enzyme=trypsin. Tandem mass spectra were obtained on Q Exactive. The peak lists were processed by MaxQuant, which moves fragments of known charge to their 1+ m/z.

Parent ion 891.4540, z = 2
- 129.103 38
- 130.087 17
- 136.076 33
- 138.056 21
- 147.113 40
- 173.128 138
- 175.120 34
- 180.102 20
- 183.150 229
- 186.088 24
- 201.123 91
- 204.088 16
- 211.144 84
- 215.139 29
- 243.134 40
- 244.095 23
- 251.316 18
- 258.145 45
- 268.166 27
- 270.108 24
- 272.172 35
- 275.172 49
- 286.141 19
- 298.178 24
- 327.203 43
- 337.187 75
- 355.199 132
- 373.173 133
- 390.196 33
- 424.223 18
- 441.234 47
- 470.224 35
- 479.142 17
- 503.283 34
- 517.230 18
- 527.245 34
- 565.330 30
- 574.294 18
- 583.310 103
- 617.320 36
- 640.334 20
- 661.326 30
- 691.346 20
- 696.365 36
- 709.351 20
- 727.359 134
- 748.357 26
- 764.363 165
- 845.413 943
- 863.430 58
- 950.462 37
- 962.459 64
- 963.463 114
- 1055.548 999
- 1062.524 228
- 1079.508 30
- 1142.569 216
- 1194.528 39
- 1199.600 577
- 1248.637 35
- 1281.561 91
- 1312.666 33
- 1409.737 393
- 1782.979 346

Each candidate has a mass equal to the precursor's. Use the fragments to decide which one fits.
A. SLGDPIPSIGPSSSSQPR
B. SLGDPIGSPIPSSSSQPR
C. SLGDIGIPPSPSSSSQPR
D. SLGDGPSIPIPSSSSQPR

B, peptide SLGDPIGSPIPSSSSQPR.

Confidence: firm, 99%
What each peak is: 173.13 is a2, 175.12 is y1, 183.15 is internal PI-CO, 201.12 is b2, 211.14 is internal PI, 258.15 is b3, 268.17 is internal PIG, 270.11 is internal GDP, 272.17 is y2, 286.14 is internal LGD, 298.18 is internal SPI, 355.20 is internal PIGS, 373.17 is b4, 470.22 is b5, 574.29 is y5, 583.31 is b6, 640.33 is b7, 661.33 is y6, 696.37 is y14-H2O(2+), 709.35 is b8-H2O, 727.36 is b8, 748.36 is y7, 845.41 is y8, 1055.55 is y10, 1142.57 is y11, 1199.60 is y12, 1409.74 is y14